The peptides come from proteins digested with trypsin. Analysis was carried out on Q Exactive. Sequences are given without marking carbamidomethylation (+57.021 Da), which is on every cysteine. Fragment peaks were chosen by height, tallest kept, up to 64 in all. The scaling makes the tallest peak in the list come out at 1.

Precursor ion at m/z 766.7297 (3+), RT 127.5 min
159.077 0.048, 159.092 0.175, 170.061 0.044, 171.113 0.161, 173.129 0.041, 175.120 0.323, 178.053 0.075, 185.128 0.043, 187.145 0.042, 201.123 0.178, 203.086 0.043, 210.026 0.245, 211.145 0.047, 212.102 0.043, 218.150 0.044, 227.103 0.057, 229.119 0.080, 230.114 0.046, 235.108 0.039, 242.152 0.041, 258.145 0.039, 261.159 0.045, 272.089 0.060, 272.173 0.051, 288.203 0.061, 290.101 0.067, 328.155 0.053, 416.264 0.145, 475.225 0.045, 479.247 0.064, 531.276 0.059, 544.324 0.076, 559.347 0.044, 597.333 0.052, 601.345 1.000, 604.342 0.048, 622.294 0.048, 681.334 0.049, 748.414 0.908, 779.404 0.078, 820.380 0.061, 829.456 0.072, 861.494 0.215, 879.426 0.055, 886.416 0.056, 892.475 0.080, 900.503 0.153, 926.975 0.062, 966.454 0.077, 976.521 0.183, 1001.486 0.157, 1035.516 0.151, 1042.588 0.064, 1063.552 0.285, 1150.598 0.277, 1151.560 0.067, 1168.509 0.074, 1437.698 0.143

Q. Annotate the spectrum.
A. y1 (175.120); y2 (288.203); y3 (416.264); y4 (544.324); y5 (601.345); y6 (748.414); y7 (861.494); y8 (976.521); y9 (1063.552); y10 (1150.598); b2 (171.113); b6 (597.333); b10 (1035.516); b14 (1437.698); int LS-CO (173.129); int LS (201.123); int DL (229.119); int FS (235.108); int QI (242.152); int SGL (258.145); int LF (261.159); int SSD-H2O (272.089); int SSD (290.101); int PTE (328.155); int PTEF (475.225); int PTEFF (622.294)

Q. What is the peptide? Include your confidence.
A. LGVPTEFFSGLSSDLFGQQIR (0.99)

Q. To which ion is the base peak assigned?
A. m/z 601.345, ion y5, the last 5 residues (GQQIR), charge 1+.

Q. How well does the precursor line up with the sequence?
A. The theoretical value, m/z 766.7303, yields a relative error of -0.8 ppm.